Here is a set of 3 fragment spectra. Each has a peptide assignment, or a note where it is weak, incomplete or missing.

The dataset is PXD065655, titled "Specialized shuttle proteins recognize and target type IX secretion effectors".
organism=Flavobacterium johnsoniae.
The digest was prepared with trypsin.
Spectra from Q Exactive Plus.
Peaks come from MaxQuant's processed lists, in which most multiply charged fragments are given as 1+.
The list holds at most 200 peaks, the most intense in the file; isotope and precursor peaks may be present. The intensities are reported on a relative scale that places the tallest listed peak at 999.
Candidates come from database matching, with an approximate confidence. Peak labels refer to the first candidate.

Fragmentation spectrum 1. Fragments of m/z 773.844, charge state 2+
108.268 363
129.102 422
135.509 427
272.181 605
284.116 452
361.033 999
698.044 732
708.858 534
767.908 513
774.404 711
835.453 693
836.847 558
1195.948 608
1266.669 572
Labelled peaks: 129.102: y1-H2O
Peptide matches: {"KDEQYRC(cam)AMM(ox)AK": 0.25, "KDEQYRC(cam)AM(ox)MAK": 0.25, "something unlisted": 0.50}
The fragments leave the site open.

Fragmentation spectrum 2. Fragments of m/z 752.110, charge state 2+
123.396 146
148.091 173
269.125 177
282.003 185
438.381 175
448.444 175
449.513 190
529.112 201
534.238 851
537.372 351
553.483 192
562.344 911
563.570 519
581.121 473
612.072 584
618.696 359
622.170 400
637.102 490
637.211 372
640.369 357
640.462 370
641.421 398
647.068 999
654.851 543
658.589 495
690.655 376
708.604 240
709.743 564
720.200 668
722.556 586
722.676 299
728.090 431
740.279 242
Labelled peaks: no ion series assigned
Peptide matches: none found

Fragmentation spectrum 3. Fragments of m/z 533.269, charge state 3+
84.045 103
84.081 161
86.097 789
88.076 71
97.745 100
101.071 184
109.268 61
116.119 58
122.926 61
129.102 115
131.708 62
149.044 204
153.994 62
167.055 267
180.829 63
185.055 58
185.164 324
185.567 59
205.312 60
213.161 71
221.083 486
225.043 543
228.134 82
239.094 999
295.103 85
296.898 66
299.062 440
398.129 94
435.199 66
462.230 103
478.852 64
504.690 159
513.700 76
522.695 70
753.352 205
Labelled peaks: no ion series assigned
Peptide matches: unassigned